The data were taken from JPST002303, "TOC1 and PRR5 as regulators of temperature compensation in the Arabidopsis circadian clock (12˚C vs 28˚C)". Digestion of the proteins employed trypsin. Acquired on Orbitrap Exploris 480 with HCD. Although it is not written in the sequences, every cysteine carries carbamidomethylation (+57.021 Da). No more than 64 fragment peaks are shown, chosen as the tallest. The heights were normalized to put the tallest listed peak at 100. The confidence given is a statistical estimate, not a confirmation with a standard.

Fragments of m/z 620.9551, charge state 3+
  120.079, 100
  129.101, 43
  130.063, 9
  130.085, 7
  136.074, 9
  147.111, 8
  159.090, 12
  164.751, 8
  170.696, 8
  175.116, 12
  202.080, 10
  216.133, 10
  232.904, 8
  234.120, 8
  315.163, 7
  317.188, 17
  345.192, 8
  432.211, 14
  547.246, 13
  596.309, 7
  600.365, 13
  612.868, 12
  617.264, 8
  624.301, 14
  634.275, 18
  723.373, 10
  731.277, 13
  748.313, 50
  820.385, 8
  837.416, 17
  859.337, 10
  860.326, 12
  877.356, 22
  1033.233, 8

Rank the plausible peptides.
SKGFGFVNFENSDDAAR (0.99)

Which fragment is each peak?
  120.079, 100 imm. F
  129.101, 43 ?
  130.063, 9 ?
  130.085, 7 ?
  136.074, 9 ?
  147.111, 8 ?
  159.090, 12 ?
  164.751, 8 ?
  170.696, 8 ?
  175.116, 12 y1
  202.080, 10 internal NS
  216.133, 10 b2
  232.904, 8 ?
  234.120, 8 ?
  315.163, 7 ?
  317.188, 17 y3
  345.192, 8 ?
  432.211, 14 y4
  547.246, 13 y5
  596.309, 7 a6
  600.365, 13 ?
  612.868, 12 ?
  617.264, 8 ?
  624.301, 14 b6
  634.275, 18 y6
  723.373, 10 b7
  731.277, 13 y7-NH3
  748.313, 50 y7
  820.385, 8 b8-NH3
  837.416, 17 b8
  859.337, 10 y8-H2O
  860.326, 12 y8-NH3
  877.356, 22 y8
  1033.233, 8 ?

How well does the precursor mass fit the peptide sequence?
Error in ppm: -0.2 (calculated m/z 620.9552).

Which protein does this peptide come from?
Polyadenylate-binding protein 8 (PAB8, Q9FXA2), residues 263 to 279; the same sequence is also encoded elsewhere (other genes: 3).

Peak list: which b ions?
b2, b6, b7 and b8.